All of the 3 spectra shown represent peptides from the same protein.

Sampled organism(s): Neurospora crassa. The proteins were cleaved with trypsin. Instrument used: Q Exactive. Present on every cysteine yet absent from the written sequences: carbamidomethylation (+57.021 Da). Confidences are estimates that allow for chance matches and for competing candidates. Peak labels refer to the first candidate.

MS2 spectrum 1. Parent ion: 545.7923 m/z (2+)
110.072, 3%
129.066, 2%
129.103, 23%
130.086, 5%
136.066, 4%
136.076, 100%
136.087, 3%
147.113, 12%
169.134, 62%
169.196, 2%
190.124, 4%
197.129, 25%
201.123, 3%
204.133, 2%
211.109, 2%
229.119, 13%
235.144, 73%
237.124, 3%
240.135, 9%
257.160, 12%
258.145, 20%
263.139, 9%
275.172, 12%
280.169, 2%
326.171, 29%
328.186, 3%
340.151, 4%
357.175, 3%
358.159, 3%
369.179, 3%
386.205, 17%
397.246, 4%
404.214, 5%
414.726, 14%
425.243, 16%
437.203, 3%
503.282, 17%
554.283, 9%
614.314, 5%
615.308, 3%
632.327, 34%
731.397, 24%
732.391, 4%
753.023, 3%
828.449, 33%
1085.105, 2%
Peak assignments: 147.113 (y1 +K), 275.172 (y2 +Q), 404.214 (y3 +E), 503.282 (y4 +V), 632.327 (y5 +E), 731.397 (y6 +V), 828.449 (y7 +P), 414.726 (y7^2+), 263.139 (b2 +YV), 129.103 (y1-H2O), 130.086 (y1-NH3), 257.160 (y2-H2O), 258.145 (y2-NH3), 386.205 (y3-H2O), 614.314 (y5-H2O), 235.144 (a2), 169.134 (internal VP-CO), 197.129 (internal VP), 201.123 (internal VE-CO), 211.109 (internal VE-H2O), 229.119 (internal VE), 326.171 (internal PVE), 328.186 (internal VEV), 340.151 (internal EVE-H2O), 357.175 (internal VEQ), 358.159 (internal EVE), 425.243 (internal VPVE), 554.283 (internal PVEVE), 136.076 (Y immonium)
Proposed peptides:
#1 YVPVEVEQK 0.99

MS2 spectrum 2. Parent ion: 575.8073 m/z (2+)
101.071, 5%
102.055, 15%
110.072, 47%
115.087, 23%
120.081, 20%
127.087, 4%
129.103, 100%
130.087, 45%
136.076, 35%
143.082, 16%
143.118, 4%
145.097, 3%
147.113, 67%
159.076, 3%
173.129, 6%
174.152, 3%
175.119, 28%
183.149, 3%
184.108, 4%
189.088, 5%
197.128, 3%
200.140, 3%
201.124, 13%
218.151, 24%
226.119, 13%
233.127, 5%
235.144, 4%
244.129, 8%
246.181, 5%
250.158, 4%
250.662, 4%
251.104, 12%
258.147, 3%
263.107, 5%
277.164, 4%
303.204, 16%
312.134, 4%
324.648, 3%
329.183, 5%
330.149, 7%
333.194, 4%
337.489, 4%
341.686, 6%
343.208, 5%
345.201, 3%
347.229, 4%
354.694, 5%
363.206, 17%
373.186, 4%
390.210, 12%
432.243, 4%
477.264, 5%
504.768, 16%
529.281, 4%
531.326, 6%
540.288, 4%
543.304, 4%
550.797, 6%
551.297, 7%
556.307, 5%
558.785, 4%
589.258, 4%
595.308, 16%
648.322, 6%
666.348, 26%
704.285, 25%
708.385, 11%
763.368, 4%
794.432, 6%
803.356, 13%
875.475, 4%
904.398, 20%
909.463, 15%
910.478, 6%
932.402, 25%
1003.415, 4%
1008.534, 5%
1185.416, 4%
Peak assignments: 147.113 (y1 +K), 246.181 (y2 +V), 303.204 (y3 +G), 432.243 (y4 +E), 595.308 (y5 +Y), 666.348 (y6 +A), 794.432 (y7 +K), 909.463 (y8 +D), 1008.534 (y9 +V), 504.768 (y9^2+), 540.288 (y10^2+ +A), 143.082 (b2 +AA), 556.307 (b6), 129.103 (y1-H2O), 130.087 (y1-NH3), 115.087 (a2), 102.055 (E immonium), 136.076 (Y immonium)
Proposed peptides:
#1 AAVDKAYEGVK 0.99

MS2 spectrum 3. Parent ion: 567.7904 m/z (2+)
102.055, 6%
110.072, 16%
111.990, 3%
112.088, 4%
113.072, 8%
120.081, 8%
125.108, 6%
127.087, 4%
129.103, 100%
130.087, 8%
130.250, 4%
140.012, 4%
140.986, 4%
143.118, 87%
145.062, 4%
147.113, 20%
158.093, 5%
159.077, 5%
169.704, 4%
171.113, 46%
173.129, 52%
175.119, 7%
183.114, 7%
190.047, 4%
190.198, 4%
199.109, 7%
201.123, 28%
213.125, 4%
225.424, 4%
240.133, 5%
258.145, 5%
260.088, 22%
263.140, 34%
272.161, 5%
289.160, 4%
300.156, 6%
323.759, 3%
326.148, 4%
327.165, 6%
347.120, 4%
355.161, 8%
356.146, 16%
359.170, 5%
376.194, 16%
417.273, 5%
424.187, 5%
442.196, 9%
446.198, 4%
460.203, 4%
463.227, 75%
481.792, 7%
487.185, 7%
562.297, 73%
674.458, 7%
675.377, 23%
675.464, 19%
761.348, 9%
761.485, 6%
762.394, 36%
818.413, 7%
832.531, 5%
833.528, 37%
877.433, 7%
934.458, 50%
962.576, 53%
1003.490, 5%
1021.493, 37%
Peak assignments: 175.119 (y1 +R), 289.160 (y3 +GG), 376.194 (y4 +S), 463.227 (y5 +S), 562.297 (y6 +V), 675.377 (y7 +L), 877.433 (y9 +DS), 934.458 (y10 +G), 1021.493 (y11 +S), 201.123 (b2 +LS), 258.145 (b3 +G), 460.203 (b5 +DS), 158.093 (y1-NH3), 359.170 (y4-NH3), 446.198 (y5-NH3), 1003.490 (y11-H2O), 183.114 (b2-H2O), 240.133 (b3-H2O), 355.161 (b4-H2O), 442.196 (b5-H2O), 173.129 (a2), 260.088 (internal SGD), 347.120 (internal SGDS), 112.088 (R-NH3 immonium)
Proposed peptides:
#1 LSGDSLVSSGGR 0.99

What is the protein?
Phosphoribosylformylglycinamidine cyclo-ligase (NCU00177, Q7RXB0).

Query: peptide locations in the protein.
YVPVEVEQK (326-334), LSGDSLVSSGGR (374-385), AAVDKAYEGVK (398-408).

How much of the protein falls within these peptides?
Together they cover 32 out of 789 residues (4%).